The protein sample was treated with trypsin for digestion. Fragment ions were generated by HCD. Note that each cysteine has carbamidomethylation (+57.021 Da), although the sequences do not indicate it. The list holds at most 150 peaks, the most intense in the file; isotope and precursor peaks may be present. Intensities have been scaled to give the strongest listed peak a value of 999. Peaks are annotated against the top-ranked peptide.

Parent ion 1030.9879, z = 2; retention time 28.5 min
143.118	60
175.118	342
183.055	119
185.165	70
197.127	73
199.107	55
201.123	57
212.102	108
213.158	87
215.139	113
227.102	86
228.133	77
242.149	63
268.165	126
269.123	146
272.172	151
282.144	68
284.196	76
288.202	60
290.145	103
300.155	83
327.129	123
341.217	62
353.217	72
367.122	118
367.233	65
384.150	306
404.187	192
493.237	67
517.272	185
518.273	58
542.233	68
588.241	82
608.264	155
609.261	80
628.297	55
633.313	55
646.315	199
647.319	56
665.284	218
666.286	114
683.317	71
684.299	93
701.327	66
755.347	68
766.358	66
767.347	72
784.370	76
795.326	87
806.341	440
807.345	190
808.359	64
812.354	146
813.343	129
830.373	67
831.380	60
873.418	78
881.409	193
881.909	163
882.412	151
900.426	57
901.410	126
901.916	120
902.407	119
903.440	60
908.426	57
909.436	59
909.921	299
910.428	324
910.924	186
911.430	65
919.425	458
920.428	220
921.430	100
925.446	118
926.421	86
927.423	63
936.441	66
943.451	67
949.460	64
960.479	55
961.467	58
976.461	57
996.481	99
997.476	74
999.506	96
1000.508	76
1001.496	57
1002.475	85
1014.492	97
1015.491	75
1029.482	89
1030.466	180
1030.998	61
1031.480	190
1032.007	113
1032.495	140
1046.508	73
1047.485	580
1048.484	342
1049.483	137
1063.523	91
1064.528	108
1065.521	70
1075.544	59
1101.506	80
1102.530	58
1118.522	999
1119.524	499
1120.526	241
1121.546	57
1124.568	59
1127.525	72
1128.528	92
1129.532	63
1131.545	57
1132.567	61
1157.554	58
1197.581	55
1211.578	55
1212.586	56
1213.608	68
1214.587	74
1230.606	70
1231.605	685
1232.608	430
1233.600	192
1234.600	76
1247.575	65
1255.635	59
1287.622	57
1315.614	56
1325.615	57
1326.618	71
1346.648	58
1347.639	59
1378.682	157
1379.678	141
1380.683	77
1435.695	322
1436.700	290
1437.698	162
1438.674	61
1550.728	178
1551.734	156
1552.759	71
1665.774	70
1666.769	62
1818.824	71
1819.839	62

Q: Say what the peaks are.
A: y1 (175.118), int(PN) (212.102), a2 (215.139), int(LN) (228.133), int(QL) (242.149), int(IGP) (268.165), int(GPN) (269.123), b3-H2O (282.144), y2 (290.145), b3 (300.155), int(PND) (327.129), int(GPND) (384.150), y3 (404.187), b5-H2O (493.237), y4 (517.272), y4 M+1 (518.273), b6-H2O (608.264), y5-H2O (628.297), y5 (646.315), y5 M+1 (647.319), b7-H2O (665.284), b7-H2O M+1 (666.286), y13-NH3^2 (767.347), y6 (806.341), y6 M+1 (807.345), b8-H2O (812.354), b8-NH3 (813.343), b8 (830.373), b8 M+1 (831.380), y15^2 (881.409), y15^2 M+1 (881.909), y15^2 M+2 (882.412), y7-H2O (901.410), y7-H2O M+1 (902.407), y16^2 (909.921), y16^2 M+1 (910.428), y16^2 M+2 (910.924), y16^2 M+3 (911.430), y7 (919.425), y7 M+1 (920.428), y7 M+2 (921.430), b9-H2O (925.446), b9-NH3 (926.421), b9-NH3 M+1 (927.423), b9 (943.451), b10-H2O (996.481), b10-H2O M+1 (997.476), b10 (1014.492), b10 M+1 (1015.491), y8 (1047.485), y8 M+1 (1048.484), y8 M+2 (1049.483), y9-NH3 (1101.506), y9 (1118.522), y9 M+1 (1119.524), y9 M+2 (1120.526), y10-H2O (1213.608), y10-NH3 (1214.587), y10 (1231.605), y10 M+1 (1232.608), b12 (1255.635), y11 (1378.682), y11 M+1 (1379.678), y11 M+2 (1380.683), y12 (1435.695), y12 M+1 (1436.700), y12 M+2 (1437.698), y13 (1550.728), y13 M+1 (1551.734), y16 (1818.824), y16 M+1 (1819.839)

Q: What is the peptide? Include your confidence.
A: EIGPNDGFLAQLCQ(deam)LNDR
Estimated probability: 0.99

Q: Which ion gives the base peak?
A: m/z 1118.522 is assigned as y9, that is, the last 9 residues (AQLCQLNDR), charge 1+.

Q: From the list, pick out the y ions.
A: y1, y2, y3, y4, y5, y6, y7, y8, y9, y10, y11, y12, y13, y15 and y16.